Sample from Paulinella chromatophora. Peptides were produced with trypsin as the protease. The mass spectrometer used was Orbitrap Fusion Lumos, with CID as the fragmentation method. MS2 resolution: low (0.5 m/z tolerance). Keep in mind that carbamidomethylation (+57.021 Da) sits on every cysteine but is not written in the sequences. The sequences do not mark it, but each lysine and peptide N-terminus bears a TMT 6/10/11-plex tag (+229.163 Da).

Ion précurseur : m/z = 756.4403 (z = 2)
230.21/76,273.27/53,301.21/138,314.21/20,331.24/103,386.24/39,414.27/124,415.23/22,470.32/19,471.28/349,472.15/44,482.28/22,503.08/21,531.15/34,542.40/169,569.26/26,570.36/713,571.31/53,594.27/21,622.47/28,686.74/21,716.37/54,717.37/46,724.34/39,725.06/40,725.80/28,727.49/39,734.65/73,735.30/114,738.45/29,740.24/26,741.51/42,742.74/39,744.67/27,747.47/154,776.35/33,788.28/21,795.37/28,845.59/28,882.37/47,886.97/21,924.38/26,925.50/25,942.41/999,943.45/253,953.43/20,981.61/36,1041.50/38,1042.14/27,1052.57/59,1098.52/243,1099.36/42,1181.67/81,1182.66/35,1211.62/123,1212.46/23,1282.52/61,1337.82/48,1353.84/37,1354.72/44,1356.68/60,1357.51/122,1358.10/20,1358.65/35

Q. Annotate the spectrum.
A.
  273.27 a1+
  301.21 b1+
  314.21 y3-NH3+
  331.24 y3+
  386.24 a2+
  414.27 b2+
  415.23 b2+ 13C
  471.28 b3+
  472.15 b3+ 13C
  531.15 y5+
  542.40 a4+
  570.36 b4+
  571.31 b4+ 13C
  724.34 b6+
  747.47 precursor-H2O++
  795.37 b7+
  882.37 b8+
  924.38 y10-H2O+
  942.41 y10+
  943.45 y10+ 13C
  981.61 b9+
  1041.50 y11+
  1052.57 b10+
  1098.52 y12+
  1099.36 y12+ 13C
  1181.67 b11+
  1182.66 b11+ 13C
  1211.62 y13+
  1212.46 y13+ 13C
  1337.82 b13+

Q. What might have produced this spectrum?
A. ALGVPGASVAEGVR (99%)

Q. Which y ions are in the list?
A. y3, y5, y10, y11, y12 and y13.

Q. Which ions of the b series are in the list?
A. b1, b2, b3, b4, b6, b7, b8, b9, b10, b11 and b13.

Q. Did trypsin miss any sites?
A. The peptide contains none.

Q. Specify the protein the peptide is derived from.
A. Phycocyanin beta subunit (cpcB, B1X534), residues 119 to 132; the same sequence is also encoded elsewhere (other genes: 1).